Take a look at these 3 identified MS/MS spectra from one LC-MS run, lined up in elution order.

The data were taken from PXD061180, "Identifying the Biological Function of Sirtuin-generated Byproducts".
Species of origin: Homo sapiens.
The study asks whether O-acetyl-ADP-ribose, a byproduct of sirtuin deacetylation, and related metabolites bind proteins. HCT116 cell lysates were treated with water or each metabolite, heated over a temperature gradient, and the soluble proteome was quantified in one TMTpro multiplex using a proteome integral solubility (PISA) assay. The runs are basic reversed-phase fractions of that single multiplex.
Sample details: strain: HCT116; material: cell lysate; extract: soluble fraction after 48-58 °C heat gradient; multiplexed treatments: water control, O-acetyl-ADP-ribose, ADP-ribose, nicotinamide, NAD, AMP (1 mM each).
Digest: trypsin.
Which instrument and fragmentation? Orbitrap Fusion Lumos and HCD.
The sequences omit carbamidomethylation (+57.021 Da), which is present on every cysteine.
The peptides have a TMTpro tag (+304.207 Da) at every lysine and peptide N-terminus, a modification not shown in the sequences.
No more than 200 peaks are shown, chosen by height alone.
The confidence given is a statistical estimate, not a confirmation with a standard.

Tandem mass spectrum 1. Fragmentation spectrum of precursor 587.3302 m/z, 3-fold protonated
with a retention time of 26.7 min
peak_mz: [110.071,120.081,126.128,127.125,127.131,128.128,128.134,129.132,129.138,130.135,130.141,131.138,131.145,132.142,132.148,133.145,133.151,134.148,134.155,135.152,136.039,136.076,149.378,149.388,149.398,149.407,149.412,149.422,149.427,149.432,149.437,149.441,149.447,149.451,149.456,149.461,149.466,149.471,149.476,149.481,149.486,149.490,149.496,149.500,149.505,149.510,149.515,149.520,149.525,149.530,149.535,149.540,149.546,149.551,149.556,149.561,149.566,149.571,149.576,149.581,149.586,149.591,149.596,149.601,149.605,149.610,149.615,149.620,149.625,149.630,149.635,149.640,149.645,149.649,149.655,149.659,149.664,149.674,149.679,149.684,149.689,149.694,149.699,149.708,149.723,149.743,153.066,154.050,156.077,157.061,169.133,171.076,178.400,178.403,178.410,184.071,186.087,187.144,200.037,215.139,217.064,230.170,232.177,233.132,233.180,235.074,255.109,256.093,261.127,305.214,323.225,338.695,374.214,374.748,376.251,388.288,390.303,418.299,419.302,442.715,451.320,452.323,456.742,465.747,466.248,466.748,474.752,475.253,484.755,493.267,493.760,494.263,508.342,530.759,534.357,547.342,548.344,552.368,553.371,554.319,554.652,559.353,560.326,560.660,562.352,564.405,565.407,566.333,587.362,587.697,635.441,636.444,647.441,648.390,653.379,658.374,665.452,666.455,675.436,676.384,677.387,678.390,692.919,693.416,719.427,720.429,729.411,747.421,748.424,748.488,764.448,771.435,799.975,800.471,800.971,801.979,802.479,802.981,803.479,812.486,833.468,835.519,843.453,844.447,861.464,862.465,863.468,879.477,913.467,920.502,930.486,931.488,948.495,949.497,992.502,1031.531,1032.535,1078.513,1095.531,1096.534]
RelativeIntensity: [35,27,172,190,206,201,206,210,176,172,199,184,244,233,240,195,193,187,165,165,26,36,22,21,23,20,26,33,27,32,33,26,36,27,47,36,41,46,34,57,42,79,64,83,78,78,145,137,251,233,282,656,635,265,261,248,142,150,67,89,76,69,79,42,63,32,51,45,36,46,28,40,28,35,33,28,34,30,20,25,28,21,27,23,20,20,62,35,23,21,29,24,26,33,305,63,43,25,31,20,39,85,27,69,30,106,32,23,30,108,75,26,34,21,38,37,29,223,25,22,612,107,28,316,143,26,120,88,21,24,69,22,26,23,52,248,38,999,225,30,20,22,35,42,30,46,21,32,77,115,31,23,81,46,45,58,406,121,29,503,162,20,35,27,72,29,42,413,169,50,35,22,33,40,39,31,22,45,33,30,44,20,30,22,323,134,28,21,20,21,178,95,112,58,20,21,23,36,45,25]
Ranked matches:
1) LEEANSM(ox)LTK (99%)
Elemental formula: C63[13C]14H132N14[15N]4O25S
Error: +0.3 ppm
Taxon: Homo sapiens
Peak annotations: 126.13 is reporter ion | 127.13 is reporter ion | 127.13 is reporter ion | 128.13 is reporter ion | 128.13 is reporter ion | 129.13 is reporter ion | 129.14 is reporter ion | 130.14 is reporter ion | 130.14 is reporter ion | 131.14 is reporter ion | 131.15 is reporter ion | 132.14 is reporter ion | 132.15 is reporter ion | 133.15 is reporter ion | 133.15 is reporter ion | 134.15 is reporter ion | 134.16 is reporter ion | 135.15 is reporter ion | 305.21 is intact tag | 390.30 is a1 | 418.30 is b1 | 419.30 is b1 isotope | 451.32 is y1 | 452.32 is y1 isotope | 534.36 is y2-18 | 547.34 is b2 | 548.34 is b2 isotope | 552.37 is y2 | 553.37 is y2 isotope | 647.44 is y3-18 | 648.39 is a3 | 658.37 is b3-18 | 665.45 is y3 | 666.46 is y3 isotope | 676.38 is b3 | 677.39 is b3 isotope | 678.39 is b3 2nd isotope | 719.43 is a4 | 720.43 is a4 isotope | 729.41 is b4-18 | 747.42 is b4 | 748.42 is b4 isotope | 748.49 is y4-64 | 812.49 is y4 | 833.47 is a5 | 835.52 is y5-64 | 843.45 is b5-18 | 861.46 is b5 | 862.47 is b5 isotope | 863.47 is b5 2nd isotope | 920.50 is a6 | 930.49 is b6-18 | 931.49 is b6-18 isotope | 948.50 is b6 | 949.50 is b6 isotope | 1031.53 is b7-64 | 1032.54 is b7-64 isotope | 1078.51 is b7-17 | 1095.53 is b7 | 1096.53 is b7 isotope

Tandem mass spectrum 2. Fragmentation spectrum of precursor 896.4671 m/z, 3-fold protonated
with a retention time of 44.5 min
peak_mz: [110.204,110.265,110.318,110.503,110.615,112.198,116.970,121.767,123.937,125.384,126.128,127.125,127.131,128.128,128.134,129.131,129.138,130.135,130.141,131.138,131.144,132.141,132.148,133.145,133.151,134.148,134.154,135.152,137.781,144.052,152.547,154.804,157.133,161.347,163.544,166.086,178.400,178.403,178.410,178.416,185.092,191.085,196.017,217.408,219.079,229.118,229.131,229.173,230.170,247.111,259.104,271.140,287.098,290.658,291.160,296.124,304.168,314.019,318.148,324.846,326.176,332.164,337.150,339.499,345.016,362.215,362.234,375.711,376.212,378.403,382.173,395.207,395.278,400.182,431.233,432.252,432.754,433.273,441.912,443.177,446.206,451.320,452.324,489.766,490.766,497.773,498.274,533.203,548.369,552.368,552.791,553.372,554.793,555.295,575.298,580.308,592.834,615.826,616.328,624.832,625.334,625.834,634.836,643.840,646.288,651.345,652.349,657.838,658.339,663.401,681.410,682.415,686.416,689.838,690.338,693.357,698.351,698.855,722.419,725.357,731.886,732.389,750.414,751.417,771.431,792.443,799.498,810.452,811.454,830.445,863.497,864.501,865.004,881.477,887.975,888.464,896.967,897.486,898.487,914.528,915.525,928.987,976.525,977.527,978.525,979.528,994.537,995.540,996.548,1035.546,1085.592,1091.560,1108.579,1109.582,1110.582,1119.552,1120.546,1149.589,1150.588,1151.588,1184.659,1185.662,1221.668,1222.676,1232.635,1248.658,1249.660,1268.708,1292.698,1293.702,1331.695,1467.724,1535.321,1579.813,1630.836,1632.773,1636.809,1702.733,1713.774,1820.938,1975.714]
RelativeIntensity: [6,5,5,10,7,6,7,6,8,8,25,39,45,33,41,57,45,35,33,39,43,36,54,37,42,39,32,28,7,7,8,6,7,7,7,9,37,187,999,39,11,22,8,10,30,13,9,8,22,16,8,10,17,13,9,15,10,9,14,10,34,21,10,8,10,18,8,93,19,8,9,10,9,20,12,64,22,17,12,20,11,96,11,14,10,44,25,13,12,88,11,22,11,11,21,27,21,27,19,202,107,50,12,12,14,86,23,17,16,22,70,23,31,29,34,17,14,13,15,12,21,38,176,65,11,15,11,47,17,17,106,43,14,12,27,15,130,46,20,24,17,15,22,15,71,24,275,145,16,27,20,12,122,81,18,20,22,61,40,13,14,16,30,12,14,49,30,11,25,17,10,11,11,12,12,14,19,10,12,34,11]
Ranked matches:
1) GAM(ox)AVIDGNVM(ox)AINPSEETK (99%)
Elemental formula: C101[13C]14H193N25[15N]4O39S2
Error: -0.3 ppm
Taxon: Homo sapiens
Peak annotations: 126.13 is reporter ion | 127.13 is reporter ion | 127.13 is reporter ion | 128.13 is reporter ion | 128.13 is reporter ion | 129.13 is reporter ion | 129.14 is reporter ion | 130.14 is reporter ion | 130.14 is reporter ion | 131.14 is reporter ion | 131.14 is reporter ion | 132.14 is reporter ion | 132.15 is reporter ion | 133.15 is reporter ion | 133.15 is reporter ion | 134.15 is reporter ion | 134.15 is reporter ion | 135.15 is reporter ion | 271.14 is int. GNV | 287.10 is int. DGN | 318.15 is int. M(ox)AV | 332.16 is int. M(ox)AI | 362.23 is b1 | 400.18 is int. IDGN | 431.23 is int. M(ox)AVI | 433.27 is b2 | 443.18 is int. PSEE | 446.21 is int. M(ox)AIN | 451.32 is y1 | 452.32 is y1 isotope | 497.77 is y6(2+) | 498.27 is y6(2+) isotope | 552.37 is y2 | 553.37 is y2 isotope | 554.79 is y7(2+) | 555.30 is y7(2+) isotope | 580.31 is b3 | 651.35 is b4 | 652.35 is b4 isotope | 663.40 is y3-18 | 681.41 is y3 | 682.42 is y3 isotope | 686.42 is b5-64 | 722.42 is a5 | 750.41 is b5 | 751.42 is b5 isotope | 792.44 is y4-18 | 799.50 is b6-64 | 810.45 is y4 | 811.45 is y4 isotope | 863.50 is b6 | 864.50 is b6 isotope | 914.53 is b7-64 | 915.53 is b7-64 isotope | 976.53 is y6-18 | 977.53 is y6-18 isotope | 978.53 is b7 | 979.53 is b7 isotope | 994.54 is y6 | 995.54 is y6 isotope | 996.55 is y6 2nd isotope | 1035.55 is b8 | 1085.59 is b9-64 | 1091.56 is y7-17 | 1108.58 is y7 | 1109.58 is y7 isotope | 1110.58 is y7 2nd isotope | 1119.55 is y18-17(2+) | 1149.59 is b9 | 1150.59 is b9 isotope | 1151.59 is b9 2nd isotope | 1184.66 is b10-64 | 1185.66 is b10-64 isotope | 1221.67 is y8 | 1222.68 is y8 isotope | 1248.66 is b10 | 1249.66 is b10 isotope | 1292.70 is y9 | 1293.70 is y9 isotope | 1331.70 is b11-64 | 1579.81 is b13

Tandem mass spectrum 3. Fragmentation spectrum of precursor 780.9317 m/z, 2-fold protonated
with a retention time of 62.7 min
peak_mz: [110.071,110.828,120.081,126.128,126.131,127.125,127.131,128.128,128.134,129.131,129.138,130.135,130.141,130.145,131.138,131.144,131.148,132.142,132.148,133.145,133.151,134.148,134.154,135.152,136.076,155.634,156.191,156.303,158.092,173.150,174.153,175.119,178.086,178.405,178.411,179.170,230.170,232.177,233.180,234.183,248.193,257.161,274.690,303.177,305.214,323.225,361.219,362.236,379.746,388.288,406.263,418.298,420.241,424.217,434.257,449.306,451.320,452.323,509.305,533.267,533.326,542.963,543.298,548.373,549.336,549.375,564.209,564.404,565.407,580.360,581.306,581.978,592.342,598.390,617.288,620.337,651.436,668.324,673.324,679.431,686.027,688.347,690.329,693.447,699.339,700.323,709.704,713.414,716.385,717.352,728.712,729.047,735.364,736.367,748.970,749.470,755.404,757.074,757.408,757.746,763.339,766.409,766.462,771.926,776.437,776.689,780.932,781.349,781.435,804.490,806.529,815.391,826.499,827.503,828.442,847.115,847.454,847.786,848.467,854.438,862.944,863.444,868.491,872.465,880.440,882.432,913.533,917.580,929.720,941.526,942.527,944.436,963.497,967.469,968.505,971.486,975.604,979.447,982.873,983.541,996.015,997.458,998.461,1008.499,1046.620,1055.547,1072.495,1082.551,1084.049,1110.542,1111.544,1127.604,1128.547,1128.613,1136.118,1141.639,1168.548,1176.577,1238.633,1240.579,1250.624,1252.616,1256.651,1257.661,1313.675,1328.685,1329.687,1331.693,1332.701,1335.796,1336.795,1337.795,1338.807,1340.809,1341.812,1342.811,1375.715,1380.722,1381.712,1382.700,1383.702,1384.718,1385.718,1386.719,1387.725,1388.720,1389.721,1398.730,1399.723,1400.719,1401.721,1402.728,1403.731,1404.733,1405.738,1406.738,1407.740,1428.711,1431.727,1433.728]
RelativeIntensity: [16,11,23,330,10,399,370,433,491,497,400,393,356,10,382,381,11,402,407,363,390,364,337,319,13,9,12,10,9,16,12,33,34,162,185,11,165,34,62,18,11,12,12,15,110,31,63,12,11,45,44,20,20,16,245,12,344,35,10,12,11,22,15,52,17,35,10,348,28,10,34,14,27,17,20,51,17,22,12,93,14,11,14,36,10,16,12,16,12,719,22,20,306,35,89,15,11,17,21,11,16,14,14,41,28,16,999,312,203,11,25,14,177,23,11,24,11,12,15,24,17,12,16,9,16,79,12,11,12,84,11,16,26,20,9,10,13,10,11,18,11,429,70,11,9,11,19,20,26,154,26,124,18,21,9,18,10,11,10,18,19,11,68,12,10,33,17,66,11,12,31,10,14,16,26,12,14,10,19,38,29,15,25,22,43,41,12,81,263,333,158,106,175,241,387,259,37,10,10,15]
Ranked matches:
1) EWDFDLK (99%)
Elemental formula: C61[13C]14H111N11[15N]4O20
Error: +0.5 ppm
Taxon: Homo sapiens
Peak annotations: 120.08 is imm. F | 126.13 is reporter ion | 126.13 is reporter ion | 127.13 is reporter ion | 127.13 is reporter ion | 128.13 is reporter ion | 128.13 is reporter ion | 129.13 is reporter ion | 129.14 is reporter ion | 130.14 is reporter ion | 130.14 is reporter ion | 130.15 is reporter ion | 131.14 is reporter ion | 131.14 is reporter ion | 131.15 is reporter ion | 132.14 is reporter ion | 132.15 is reporter ion | 133.15 is reporter ion | 133.15 is reporter ion | 134.15 is reporter ion | 134.15 is reporter ion | 135.15 is reporter ion | 305.21 is intact tag | 406.26 is a1 | 434.26 is b1 | 451.32 is y1 | 452.32 is y1 isotope | 564.21 is int. WDFD | 564.40 is y2 | 565.41 is y2 isotope | 592.34 is a2 | 620.34 is b2 | 679.43 is y3 | 717.35 is b3-18 | 735.36 is b3 | 736.37 is b3 isotope | 771.93 is prec-18(2+) | 780.93 is prec(2+) | 781.44 is prec(2+) isotope | 826.50 is y4 | 827.50 is y4 isotope | 854.44 is a4 | 882.43 is b4 | 941.53 is y5 | 942.53 is y5 isotope | 979.45 is b5-18 | 997.46 is b5 | 998.46 is b5 isotope | 1082.55 is a6 | 1110.54 is b6 | 1111.54 is b6 isotope | 1127.60 is y6 | 1128.61 is y6 isotope